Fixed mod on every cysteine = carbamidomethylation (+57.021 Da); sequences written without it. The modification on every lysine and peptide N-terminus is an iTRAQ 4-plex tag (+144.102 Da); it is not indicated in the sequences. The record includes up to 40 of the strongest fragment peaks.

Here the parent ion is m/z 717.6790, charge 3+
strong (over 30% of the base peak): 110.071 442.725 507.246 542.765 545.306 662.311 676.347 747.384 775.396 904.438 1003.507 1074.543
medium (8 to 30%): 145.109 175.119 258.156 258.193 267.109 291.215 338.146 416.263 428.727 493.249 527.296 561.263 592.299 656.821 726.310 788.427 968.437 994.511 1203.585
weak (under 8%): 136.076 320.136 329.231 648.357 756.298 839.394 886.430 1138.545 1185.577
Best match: IASEMAHEAVELTSSEM[+15.9949]R
Est. probability: 99%
PTMs: oxidation on M17 | Molecular formula: C85[13C]3H147N24[15N]O33S2 | Precursor mass error: +2.1 ppm | Bonds covered: 13 of 17 | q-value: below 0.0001 | Precursor neutral mass: 2150.015 Da | Residues whose order the peaks leave open: T13-M17
Annotation:
y1 175.119
y6 726.310
y7 839.394
y8 968.437
y10 1138.545
b1 258.193
b2 329.231
b3 416.263
b4 545.306
b5 676.347
b6 747.384
b7(2+) 442.725
b8(2+) 507.246
b9(2+) 542.765
b10(2+) 592.299
b11(2+) 656.821
y2-CH4SO 258.156
y6-CH4SO 662.311
y7-CH4SO 775.396
y8-CH4SO 904.438
y9-CH4SO 1003.507
y10-CH4SO 1074.543
y10-NH3(2+) 561.263
y11-CH4SO 1203.585
b4-H2O 527.296
internal HE 267.109
internal AHE-H2O 320.136
internal AHE 338.146
imm H 110.071
intact tag 145.109

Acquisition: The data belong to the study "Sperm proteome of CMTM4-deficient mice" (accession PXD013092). The sample originates from Mus musculus. Sample details: material: sperm; itraq mix: Cmtm4 knockout and wild type. Digestion: trypsin. The spectra were recorded on Q Exactive.